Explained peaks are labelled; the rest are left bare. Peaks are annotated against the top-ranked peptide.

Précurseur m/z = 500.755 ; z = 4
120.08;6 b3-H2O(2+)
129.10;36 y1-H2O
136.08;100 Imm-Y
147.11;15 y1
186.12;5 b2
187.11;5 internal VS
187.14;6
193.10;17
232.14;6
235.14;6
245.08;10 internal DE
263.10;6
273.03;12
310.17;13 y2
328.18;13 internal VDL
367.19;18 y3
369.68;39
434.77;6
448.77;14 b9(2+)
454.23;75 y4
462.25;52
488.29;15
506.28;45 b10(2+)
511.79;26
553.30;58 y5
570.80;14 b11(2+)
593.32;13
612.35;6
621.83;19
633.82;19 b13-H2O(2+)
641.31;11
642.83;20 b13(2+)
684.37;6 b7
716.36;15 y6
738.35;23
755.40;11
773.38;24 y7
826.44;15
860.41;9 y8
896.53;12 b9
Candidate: GKAGRVDLVDESGYVSGYK
Assignment confidence: high, 99%
Runners-up: none close
Mods: none; Chemical formula: C87H138N24O30; Monoisotopic mass: 1999.0011 Da; Share of listed intensity explained: 65%; Measured neutral mass: 1998.991 Da; Stretches of unproven order: G1-K2, A3-D7, L8-V9

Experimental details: The sample is from Homo sapiens. Cleavage enzyme: trypsin. The spectra were recorded with HCD fragmentation.